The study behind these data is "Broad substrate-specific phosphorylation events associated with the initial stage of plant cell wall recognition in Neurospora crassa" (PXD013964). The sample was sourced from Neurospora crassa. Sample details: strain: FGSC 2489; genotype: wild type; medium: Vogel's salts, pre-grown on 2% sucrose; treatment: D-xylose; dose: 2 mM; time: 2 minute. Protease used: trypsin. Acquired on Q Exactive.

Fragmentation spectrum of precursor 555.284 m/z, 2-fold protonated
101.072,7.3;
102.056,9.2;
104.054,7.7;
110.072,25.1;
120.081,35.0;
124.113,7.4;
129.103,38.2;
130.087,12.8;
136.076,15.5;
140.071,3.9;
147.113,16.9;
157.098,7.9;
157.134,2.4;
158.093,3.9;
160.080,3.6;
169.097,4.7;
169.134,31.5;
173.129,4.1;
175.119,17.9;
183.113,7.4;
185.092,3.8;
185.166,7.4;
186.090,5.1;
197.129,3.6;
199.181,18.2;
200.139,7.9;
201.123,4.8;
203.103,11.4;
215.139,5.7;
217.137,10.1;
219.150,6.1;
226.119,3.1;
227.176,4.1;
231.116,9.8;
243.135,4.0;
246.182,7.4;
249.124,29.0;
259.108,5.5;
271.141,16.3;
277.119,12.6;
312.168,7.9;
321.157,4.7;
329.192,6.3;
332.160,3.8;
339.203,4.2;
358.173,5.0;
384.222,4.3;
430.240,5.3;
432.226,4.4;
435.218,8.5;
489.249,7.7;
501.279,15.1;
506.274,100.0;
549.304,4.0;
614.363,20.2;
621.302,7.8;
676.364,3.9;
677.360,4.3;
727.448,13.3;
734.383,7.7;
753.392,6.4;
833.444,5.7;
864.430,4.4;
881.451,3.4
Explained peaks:
- y1 +R, 175.119
- y4 +PAY, 506.274
- y5 +D, 621.302
- y6 +L, 734.383
- y7 +V, 833.444
- b2 +EF, 277.119
- y1-NH3, 158.093
- y2-NH3, 321.157
- y4-NH3, 489.249
- b2-H2O, 259.108
- b3-H2O, 358.173
- a1, 102.056
- a2, 249.124
- int PAY, 332.160
- immonium F, 120.081
- immonium Y, 136.076
Proposed sequence: EFVLDPAYR
Confidence: confident
Modifications: none; Molecular formula: C52H76N12O15; Calculated mass: 1108.5553 Da; Intensity explained: 39%; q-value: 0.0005; Protein: Hercynylcysteine sulfoxide lyase (egt-2, A7UX13); Organism: Neurospora crassa; Neutral mass: 1108.553 Da